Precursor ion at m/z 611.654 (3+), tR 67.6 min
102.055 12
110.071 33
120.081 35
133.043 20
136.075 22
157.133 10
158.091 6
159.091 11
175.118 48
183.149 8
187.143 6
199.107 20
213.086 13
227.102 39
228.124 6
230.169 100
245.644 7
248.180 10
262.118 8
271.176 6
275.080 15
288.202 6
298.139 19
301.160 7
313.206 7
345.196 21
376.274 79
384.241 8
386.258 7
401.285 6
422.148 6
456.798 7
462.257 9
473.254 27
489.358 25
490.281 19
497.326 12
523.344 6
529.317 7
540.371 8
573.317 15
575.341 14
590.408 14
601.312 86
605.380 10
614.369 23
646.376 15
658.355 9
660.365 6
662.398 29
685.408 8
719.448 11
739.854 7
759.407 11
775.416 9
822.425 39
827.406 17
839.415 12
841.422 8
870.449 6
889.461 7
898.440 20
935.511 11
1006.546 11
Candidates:
#1 (+229.16)-DQQPEAIC(+57.02)GGFLIR [high, 99%]
Modified residues: a TMT 6/10/11-plex tag on the N-terminus and carbamidomethylation on C8
Elemental formula: C77[13C]4H130N21[15N]O24S
Calculated monoisotopic mass: 1831.9454 Da
Bonds covered: 11 of 13
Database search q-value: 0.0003
Source protein: Granzyme B(G,H) (Gzmb, P04187)
Observed mass: 1831.940 Da
Stretches of unproven order: P4-E5, G10-F11
Ions assigned: y1 +R = 175.118 | y2 +I = 288.202 | y3 +L = 401.285 | y5 +GF = 605.380 | y6 +G = 662.398 | y7 +C(+57.02) = 822.425 | y8 +I = 935.511 | y9 +A = 1006.546 | b1 +(+229.16)-D = 345.196 | b2 +Q = 473.254 | b3 +Q = 601.312 | b5 +PE = 827.406 | b6 +A = 898.440 | y1-17 = 158.091 | y2-17 = 271.176 | a3 = 573.317 | a6 = 870.449 | internal GGF = 262.118 | internal C(+57.02)GG = 275.080 | internal PEA = 298.139 | internal C(+57.02)GGF = 422.148 | immonium E = 102.055 | immonium F = 120.081 | immonium C(cam) = 133.043 | intact tag = 230.169

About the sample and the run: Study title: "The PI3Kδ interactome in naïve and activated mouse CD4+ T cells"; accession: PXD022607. The origin of the sample is Mus musculus. Sample details: material: CD4+ T cell blasts; extract: streptavidin affinity purification; mixed: p110δ-AviTag vs control pull-down, unstimulated vs TCR-stimulated. Digestion of the proteins employed trypsin. How were the spectra acquired? On Q Exactive Plus, using HCD.